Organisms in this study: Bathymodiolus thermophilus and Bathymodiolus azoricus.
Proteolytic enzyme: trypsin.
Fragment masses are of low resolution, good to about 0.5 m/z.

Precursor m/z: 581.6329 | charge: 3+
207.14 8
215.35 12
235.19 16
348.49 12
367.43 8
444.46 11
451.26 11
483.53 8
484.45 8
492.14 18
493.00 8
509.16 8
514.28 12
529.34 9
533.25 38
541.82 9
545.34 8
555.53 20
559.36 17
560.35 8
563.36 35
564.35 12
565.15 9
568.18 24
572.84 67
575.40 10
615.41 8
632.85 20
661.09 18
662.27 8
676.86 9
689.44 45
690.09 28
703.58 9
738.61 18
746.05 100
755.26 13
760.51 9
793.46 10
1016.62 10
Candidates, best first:
1. AYIIEAVSGTYIDEAK: very likely
Mods: none | Elemental formula: C79H123N17O27 | Calculated monoisotopic mass: 1741.8774 Da | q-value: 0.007 | Precursor neutral mass: 1741.877 Da | Residues the ladder does not order: A1-Y2, I3-A6, S8-T10, I12-K16
Fragment assignments: 207.14 a2, 235.19 b2, 483.53 y9-H2O 2+, 492.14 y9 2+, 541.82 y10 2+, 575.40 y5, 689.44 y13-H2O 2+, 738.61 y6, 746.05 y14-H2O 2+, 755.26 y14 2+, 760.51 b7